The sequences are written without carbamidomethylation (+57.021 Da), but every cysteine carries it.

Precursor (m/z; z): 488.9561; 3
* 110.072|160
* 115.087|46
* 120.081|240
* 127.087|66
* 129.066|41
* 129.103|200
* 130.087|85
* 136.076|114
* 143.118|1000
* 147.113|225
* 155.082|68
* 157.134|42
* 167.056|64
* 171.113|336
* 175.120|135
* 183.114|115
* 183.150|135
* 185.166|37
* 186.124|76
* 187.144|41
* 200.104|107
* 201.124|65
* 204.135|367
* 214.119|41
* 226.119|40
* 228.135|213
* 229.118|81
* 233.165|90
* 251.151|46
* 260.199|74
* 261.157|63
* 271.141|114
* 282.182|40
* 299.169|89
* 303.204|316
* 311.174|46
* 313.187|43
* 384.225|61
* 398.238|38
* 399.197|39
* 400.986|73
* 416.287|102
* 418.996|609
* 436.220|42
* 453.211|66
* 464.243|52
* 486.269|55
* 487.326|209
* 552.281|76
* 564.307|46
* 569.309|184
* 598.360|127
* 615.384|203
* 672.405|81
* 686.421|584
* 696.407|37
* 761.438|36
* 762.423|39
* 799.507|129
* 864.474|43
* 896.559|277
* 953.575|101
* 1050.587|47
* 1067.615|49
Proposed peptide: AVGAVNGPIAQAIVGK (confidence 99%)
PTMs: none | Calculated mass: 1463.8460 Da | Explained intensity: 67% | Precursor neutral mass: 1463.846 Da | Residues whose order the peaks leave open: A1-V2
Identified fragments: {"a2": 143.118, "y7": 686.421, "y2": 204.135, "b2": 171.113, "y3": 303.204, "y9": 896.559, "y1": 147.113, "b3": 228.135, "y5": 487.326, "y6": 615.384, "y1-18": 129.103, "b7": 569.309, "y8": 799.507, "y6-17": 598.360, "int(VNG)": 271.141, "int(AQ)": 200.104, "y4": 416.287, "y10": 953.575, "b4": 299.169, "y1-17": 130.087, "b7-17": 552.281, "y2-18": 186.124, "int(GP)": 155.082, "int(GP-28)": 127.087, "int(IAQA)": 384.225, "y11": 1067.615, "y11-17": 1050.587, "int(IAQ)": 313.187, "int(GA)": 129.066, "int(VN)": 214.119, "int(PIA)": 282.182, "b9-17": 762.423, "b5": 398.238, "b9-18": 761.438}

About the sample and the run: Material from Enterobacter cloacae was analysed. The sample: strain: ATCC 23355; material: cell lysate; extract: streptavidin enrichment of click-labelled proteins. Peptides were produced with trypsin as the protease. These spectra were measured on Q Exactive Plus. These are deconvoluted peaks, so an ion of higher charge, the precursor included, can appear at its 1+ m/z.